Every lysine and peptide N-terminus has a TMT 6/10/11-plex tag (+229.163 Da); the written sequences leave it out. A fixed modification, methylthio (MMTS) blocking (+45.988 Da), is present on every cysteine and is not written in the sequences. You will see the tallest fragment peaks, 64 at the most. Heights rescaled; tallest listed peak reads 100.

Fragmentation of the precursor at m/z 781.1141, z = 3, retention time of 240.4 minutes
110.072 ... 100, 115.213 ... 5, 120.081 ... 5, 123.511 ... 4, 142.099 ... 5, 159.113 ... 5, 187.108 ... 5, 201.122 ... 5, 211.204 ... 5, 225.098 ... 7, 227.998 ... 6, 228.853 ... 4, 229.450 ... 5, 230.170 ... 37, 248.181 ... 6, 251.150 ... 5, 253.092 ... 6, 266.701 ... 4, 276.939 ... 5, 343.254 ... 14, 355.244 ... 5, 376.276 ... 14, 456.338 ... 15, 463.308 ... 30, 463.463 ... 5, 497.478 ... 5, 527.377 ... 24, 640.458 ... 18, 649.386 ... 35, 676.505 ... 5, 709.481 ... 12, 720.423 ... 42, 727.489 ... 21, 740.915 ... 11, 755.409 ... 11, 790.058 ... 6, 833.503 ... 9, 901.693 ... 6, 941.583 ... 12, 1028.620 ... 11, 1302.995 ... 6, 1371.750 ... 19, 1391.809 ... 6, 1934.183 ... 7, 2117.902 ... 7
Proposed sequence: LIALSVDSVEDHLAWSK
Assignment confidence: very high
Modifications: only the fixed ones
Formula: C101[13C]8H175N23[15N]2O31
Share of listed intensity explained: 77%
Backbone bonds with an ion: 13 of 16
Organism: Oryctolagus cuniculus
Precursor neutral mass: 2340.320 Da
Stretches of unproven order: V6-D7, V9-D11
Fragment ions:
110.072,imm. H
159.113,internal SV-CO
187.108,internal SV
201.122,internal LS
225.098,internal DH-CO
230.170,whole tag
251.150,internal HL
253.092,internal DH
343.254,b1
376.276,y1
456.338,b2
463.308,y2
527.377,b3
640.458,b4
649.386,y3
709.481,b5-H2O
720.423,y4
727.489,b5
833.503,y5
941.583,b7
1028.620,b8
1371.750,b11

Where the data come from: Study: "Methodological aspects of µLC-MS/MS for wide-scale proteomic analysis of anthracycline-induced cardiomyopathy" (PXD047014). The sample is from Oryctolagus cuniculus. LV myocardium lysed in SDC/urea, TCEP/MMTS, acetone precipitation, Lys-C/trypsin digestion, TMT 10-plex labelling and pooling, high-pH reversed-phase fractionation, microflow (HALO C18, 1 mm) or nanoflow LC on Q Exactive Plus, positive mode MS2. Experimental condition: strain: New Zealand White; material: left ventricular myocardium; tmt channels: daunorubicin-treated and saline control, 3 animals each. Protease used: trypsin. MS/MS fragmentation: HCD.